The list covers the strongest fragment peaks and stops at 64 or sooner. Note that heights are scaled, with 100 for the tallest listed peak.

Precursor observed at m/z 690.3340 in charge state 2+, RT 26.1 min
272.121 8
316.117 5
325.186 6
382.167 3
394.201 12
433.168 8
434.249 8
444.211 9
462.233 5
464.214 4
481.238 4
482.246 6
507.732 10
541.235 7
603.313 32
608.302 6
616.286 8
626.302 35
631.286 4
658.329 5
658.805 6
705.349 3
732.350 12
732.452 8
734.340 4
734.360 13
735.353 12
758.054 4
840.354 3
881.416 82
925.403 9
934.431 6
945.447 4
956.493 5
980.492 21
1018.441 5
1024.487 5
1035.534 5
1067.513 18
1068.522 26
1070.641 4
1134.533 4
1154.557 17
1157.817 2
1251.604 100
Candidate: GAPSSVFMEEAVR
Probability: 0.99
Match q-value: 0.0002; Stretches of unproven order: G1-A2, E9-R13
Assignments:
- 382.17: b5-H2O
- 481.24: b6-H2O
- 603.31: y5
- 626.30: y11++
- 734.36: y6
- 881.42: y7
- 980.49: y8
- 1067.51: y9
- 1154.56: y10
- 1251.60: y11

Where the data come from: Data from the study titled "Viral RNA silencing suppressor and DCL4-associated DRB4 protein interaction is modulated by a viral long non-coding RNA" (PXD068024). Taxon: Nicotiana benthamiana. Cleavage enzyme: trypsin.